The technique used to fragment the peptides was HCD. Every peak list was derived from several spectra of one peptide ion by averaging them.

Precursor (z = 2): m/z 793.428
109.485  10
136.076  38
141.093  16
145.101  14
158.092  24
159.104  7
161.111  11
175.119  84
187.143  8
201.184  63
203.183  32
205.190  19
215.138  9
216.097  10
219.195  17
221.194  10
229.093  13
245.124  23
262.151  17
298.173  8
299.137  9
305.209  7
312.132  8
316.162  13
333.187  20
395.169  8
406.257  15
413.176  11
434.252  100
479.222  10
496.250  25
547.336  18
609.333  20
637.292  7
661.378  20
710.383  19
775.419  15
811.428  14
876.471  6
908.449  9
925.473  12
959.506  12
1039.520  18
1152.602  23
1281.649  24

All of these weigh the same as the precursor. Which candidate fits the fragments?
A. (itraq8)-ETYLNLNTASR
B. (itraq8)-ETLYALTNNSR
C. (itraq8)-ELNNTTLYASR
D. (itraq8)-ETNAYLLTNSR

C, namely (itraq8)-ELNNTTLYASR.

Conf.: 99%
Peak identities:
| m/z | ion |
|---|---|
| 175.119 | y1 |
| 262.151 | y2 |
| 333.187 | y3 |
| 496.250 | y4 |
| 609.333 | y5 |
| 710.383 | y6 |
| 811.428 | y7 |
| 925.473 | y8 |
| 1039.520 | y9 |
| 1152.602 | y10 |
| 434.252 | b1 |
| 547.336 | b2 |
| 661.378 | b3 |
| 775.419 | b4 |
| 876.471 | b5 |
| 158.092 | y1-NH3 |
| 245.124 | y2-NH3 |
| 316.162 | y3-NH3 |
| 479.222 | y4-NH3 |
| 908.449 | y8-NH3 |
| 959.506 | b6-H2O |
| 406.257 | a1 |
| 187.143 | int TL-CO |
| 215.138 | int TL |
| 216.097 | int NT |
| 229.093 | int NN |
| 136.076 | imm(Y) |
| 305.209 | whole tag |